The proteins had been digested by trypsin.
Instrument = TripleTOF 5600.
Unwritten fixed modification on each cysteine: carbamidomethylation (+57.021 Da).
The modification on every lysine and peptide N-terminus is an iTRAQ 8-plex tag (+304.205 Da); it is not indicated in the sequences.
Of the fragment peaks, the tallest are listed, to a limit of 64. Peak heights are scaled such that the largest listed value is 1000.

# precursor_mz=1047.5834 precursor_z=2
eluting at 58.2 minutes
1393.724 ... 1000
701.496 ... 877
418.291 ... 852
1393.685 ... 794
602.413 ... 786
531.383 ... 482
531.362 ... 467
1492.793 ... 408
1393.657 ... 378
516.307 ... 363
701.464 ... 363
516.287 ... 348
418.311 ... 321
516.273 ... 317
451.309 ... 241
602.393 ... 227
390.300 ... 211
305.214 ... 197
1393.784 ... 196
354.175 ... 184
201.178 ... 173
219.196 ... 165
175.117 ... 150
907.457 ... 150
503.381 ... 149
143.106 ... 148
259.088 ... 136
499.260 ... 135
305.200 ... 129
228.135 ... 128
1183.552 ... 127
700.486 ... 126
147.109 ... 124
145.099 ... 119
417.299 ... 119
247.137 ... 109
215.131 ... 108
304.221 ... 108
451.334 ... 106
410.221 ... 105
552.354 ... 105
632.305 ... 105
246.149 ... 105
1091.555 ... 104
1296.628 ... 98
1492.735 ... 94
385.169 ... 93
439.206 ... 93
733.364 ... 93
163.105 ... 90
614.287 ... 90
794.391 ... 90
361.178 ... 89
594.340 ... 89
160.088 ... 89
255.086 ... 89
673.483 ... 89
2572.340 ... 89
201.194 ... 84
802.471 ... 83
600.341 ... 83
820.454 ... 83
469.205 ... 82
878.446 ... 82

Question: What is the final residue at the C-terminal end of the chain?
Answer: Arginine, symbol R.

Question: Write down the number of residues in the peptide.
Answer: Number of residues: 15.

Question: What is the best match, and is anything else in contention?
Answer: LLAVPLFELYDNVQR
Probability correct: 0.99

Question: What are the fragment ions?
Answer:
y1: 175.117
int(VQ): 228.135
intact tag: 305.214
a1: 390.300
b1: 418.291
y4-NH3: 499.260
a2: 503.381
y4: 516.287
b2: 531.383
int(PLFEL): 600.341
b3: 602.413
y5-NH3: 614.287
b4: 701.496
y6: 794.391
y7: 907.457
y9: 1183.552
y11: 1393.724
y12: 1492.793

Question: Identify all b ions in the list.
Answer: b1, b2, b3 and b4.

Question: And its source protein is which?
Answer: Pre-mRNA cleavage factor Im 25 kDa subunit (Ahy_A09g042478, A0A445BFZ9), residues 168 to 182.